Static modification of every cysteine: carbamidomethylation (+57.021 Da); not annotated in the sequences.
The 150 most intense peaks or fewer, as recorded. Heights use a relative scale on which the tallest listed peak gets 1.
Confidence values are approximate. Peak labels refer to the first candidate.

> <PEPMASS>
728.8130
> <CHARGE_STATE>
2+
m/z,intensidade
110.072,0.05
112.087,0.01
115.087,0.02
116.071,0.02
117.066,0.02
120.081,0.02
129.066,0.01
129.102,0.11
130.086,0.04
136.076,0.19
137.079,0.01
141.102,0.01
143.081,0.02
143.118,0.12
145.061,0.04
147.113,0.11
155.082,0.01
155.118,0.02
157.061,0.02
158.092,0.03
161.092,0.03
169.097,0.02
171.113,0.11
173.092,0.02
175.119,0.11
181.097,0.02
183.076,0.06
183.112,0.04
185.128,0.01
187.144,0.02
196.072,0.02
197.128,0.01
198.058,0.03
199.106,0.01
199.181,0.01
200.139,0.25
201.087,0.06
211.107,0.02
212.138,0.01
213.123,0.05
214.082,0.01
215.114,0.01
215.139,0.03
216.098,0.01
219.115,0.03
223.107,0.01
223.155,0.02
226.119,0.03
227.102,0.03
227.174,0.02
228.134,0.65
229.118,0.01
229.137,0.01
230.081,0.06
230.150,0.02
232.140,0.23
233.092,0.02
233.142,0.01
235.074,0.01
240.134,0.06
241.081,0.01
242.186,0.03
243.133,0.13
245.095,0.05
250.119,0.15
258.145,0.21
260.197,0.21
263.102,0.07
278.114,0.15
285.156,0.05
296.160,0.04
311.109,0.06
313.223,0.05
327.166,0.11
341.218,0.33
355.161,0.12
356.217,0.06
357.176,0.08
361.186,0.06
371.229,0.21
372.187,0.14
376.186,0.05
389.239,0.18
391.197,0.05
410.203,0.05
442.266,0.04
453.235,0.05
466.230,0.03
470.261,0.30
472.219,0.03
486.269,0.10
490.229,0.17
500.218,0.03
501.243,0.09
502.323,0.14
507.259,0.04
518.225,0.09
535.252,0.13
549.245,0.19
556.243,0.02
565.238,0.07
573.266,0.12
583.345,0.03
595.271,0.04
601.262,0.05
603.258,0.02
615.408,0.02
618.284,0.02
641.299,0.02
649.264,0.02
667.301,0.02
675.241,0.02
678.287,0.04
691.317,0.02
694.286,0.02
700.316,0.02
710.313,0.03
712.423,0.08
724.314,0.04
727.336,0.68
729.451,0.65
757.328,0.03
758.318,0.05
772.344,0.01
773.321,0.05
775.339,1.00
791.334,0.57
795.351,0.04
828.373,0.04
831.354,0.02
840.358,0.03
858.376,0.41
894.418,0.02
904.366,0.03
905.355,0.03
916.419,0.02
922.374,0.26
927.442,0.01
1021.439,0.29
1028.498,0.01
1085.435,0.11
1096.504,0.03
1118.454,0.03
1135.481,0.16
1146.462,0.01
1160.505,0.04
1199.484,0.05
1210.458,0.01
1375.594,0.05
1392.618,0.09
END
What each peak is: 175.119 [y1+], 232.140 [y2+], 361.186 [y3+], 549.245 [y5+], 678.287 [y6+], 775.339 [y7+], 922.374 [y8+], 1085.435 [y9+], 1199.484 [y10+], 145.061 [b2+], 258.145 [b3+], 372.187 [b4+], 535.252 [b5+], 158.092 [y1-NH3+], 215.114 [y2-NH3+], 757.328 [y7-H2O+], 758.318 [y7-NH3+], 858.376 [y8-CH4SO+], 904.366 [y8-H2O+], 905.355 [y8-NH3+], 1021.439 [y9-CH4SO+], 1135.481 [y10-CH4SO+], 240.134 [b3-H2O+], 355.161 [b4-NH3+], 518.225 [b5-NH3+], 618.284 [b6-CH4SO+], 117.066 [a2+], 230.150 [a3+], 507.259 [a5+], 285.156 [internal GLN], 391.197 [internal LNY], 112.087 [immonium R-NH3], 136.076 [immonium Y], 137.079 [immonium Y isotope], 233.142 [y2+ isotope]
Proposed peptide: SGLNYM[Oxidation]PEGMEGR (99%)
Error: -0.6 ppm

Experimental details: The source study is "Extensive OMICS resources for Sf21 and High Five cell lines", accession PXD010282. Species listed for the study: Spodoptera frugiperda and Trichoplusia ni. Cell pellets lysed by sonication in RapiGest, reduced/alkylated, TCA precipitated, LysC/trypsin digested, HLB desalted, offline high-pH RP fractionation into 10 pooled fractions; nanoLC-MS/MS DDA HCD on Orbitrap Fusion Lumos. Sample conditions: strain: Sf21; material: cells; extract: tryptic peptides, high pH reversed-phase prefractionated; method: MaxQuant Andromeda peak list, HCD FTMS. Protease: trypsin. Note that fragments of known charge are reported as if singly charged.